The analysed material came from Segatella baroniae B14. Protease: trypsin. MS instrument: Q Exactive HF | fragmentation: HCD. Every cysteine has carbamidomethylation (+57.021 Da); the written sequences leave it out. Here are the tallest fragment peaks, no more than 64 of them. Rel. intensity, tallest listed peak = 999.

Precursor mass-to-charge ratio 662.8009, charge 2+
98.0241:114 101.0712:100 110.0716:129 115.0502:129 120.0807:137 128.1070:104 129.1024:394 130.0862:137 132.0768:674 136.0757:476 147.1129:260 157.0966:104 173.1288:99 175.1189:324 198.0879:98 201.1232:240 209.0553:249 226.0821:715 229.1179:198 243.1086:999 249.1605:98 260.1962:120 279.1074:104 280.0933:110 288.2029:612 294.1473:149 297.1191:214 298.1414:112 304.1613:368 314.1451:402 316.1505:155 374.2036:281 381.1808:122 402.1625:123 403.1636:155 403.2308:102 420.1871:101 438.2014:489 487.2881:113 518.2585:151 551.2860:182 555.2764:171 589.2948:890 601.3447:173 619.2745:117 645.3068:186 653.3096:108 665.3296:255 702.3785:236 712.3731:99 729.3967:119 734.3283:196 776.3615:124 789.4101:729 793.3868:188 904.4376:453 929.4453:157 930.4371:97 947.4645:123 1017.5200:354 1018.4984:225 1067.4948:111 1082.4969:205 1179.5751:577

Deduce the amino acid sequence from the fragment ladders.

The precursor has m/z 662.8009 and charge 2+, which gives a neutral mass of 1323.587 Da.

Start at 19.018 (water plus a proton) and follow the y series from the C-terminus:
y1 147.1129: +128.0951 = K
y2 294.1473: +147.0344 = M(+15.99)
y3 381.1808: +87.0335 = S
y4 438.2014: +57.0206 = G
y5 551.2860: +113.0846 = L/I
y6 665.3296: +114.0436 = N
y7 793.3868: +128.0572 = Q
y? 1082.4969: +289.1101 = an open gap
From the final y ion to the full peptide (MH+): 242.10 = tentatively N + Q, order unknown

We read the b series from the N-terminus, starting from a proton (1.007):
b2 243.1086: +242.1013 = tentatively N + Q, order unknown
b3 314.1451: +71.0365 = A

The complement of y 793.3868 lies 218.07 from b 314.1451: tentatively A + M(+15.99), or M + S, order unknown

So far the sequence reads (242.1013 Da)A(218.07 Da)QNLGSM[+15.9949]K, with masses in place of the unread parts. Each L may be isoleucine.

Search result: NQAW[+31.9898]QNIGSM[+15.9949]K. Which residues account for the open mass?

242.1013 = NQ (calculated 242.102)
218.07 = W[+31.9898] (calculated 218.069)
The peptide's calculated mass is 1323.588 Da.

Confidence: 90%
Annotation: 101.0712 immonium Q; 129.1024 y_1-H2O+; 130.0862 y_1-NH3+; 147.1129 y_1+; 226.0821 b_2-NH3+; 243.1086 b_2+; 294.1473 y_2+; 297.1191 b_3-NH3+; 314.1451 b_3+; 374.2036 y_4-CH4SO+; 381.1808 y_3+; 420.1871 y_4-H2O+; 438.2014 y_4+; 487.2881 y_5-CH4SO+; 551.2860 y_5+; 665.3296 y_6+; 776.3615 y_7-NH3+; 793.3868 y_7+; 947.4645 y_8-CH4SO+; 1018.4984 y_9-CH4SO+; 1082.4969 y_9+